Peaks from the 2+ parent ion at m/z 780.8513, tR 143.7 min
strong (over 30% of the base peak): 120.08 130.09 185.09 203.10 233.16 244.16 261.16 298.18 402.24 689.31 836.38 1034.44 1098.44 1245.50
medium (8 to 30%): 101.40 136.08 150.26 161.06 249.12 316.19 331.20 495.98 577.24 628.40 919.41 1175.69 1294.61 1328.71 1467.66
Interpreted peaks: {"185.09": "b2-H2O", "298.18": "b3-H2O", "244.16": "y2", "1245.50": "y11", "233.16": "int(LF-CO)", "120.08": "immonium F", "1034.44": "y10-CH4SO", "836.38": "y8", "1098.44": "y10", "130.09": "y1-NH3", "689.31": "y7", "203.10": "b2", "261.16": "int(LF)", "402.24": "y4", "331.20": "y3", "919.41": "y9-CH4SO", "316.19": "b3"}
Putative IDs:
1) TTLFDM[Oxidation]FGDDASPK, probability 0.99
PTMs: oxidation on M6
Molecular formula: C68H101N15O25S
Calculated monoisotopic mass: 1559.6814 Da
Share of listed intensity explained: 77%
Bonds covered: 8 of 13
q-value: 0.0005
Stretches of unproven order: D5-M6, G8-D10, P13-K14

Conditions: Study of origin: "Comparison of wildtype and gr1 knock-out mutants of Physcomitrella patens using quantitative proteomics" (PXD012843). Organism of origin: Physcomitrium patens. The study asks how loss of the plastid/mitochondrial glutathione reductase GR1 affects the moss proteome and redox balance. Wild-type background (redox sensor line) and gr1 knockout protonema were metabolically labelled with 15N and mixed, under low light or after 1 h of high light, with one label swap per light condition. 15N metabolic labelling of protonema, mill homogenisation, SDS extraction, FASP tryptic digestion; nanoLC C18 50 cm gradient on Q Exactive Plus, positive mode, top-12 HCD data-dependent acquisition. Sample conditions: material: protonema; treatment: high light; time: 1 h; mixed genotypes: wild type background (plastid roGFP2 sensor line) and gr1 knockout. enzyme=trypsin. Fragmentation: HCD.